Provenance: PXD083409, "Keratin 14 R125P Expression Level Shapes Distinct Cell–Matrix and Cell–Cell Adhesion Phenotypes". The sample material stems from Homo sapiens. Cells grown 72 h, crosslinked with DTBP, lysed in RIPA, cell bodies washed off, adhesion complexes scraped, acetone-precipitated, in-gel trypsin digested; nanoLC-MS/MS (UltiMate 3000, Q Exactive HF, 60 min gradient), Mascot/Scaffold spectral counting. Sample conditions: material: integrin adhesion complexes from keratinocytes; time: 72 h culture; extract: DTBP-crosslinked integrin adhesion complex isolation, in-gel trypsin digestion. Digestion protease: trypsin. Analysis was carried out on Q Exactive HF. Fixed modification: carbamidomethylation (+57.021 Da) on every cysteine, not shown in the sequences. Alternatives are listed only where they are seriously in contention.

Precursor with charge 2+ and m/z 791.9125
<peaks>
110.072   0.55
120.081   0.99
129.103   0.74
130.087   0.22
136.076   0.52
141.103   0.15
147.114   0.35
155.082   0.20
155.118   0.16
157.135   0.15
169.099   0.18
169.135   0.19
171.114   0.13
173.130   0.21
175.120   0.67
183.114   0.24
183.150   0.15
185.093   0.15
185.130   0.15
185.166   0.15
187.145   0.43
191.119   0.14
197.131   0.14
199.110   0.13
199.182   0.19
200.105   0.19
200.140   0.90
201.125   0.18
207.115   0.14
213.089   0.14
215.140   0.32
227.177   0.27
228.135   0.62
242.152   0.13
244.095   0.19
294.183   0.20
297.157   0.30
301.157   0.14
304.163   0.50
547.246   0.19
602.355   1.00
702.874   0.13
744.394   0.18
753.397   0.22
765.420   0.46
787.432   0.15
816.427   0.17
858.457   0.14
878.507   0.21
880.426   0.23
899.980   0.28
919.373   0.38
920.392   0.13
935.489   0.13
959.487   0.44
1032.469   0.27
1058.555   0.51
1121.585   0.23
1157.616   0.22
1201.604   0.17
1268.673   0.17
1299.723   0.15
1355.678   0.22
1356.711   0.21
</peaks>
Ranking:
* NLSFNELYPSGTLK	99%
Formula: C72H111N17O23
Calculated monoisotopic mass: 1581.8039 Da
Precursor error: +4.2 ppm
Matched intensity: 38%
Bond coverage: 7 of 13
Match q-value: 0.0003
Source protein: Protein ELYS (AHCTF1, Q8WYP5)
Measured neutral mass: 1581.810 Da
Stretches of unproven order: N1-L2, N5-E6, P9-L13
Peak labels:
120.081,imm F
129.103,y1-H2O
130.087,y1-NH3
136.076,imm Y
147.114,y1
200.140,a2
228.135,b2
297.157,b3-H2O
602.355,y6
765.420,y7
878.507,y8
1121.585,y10
1268.673,y11
1355.678,y12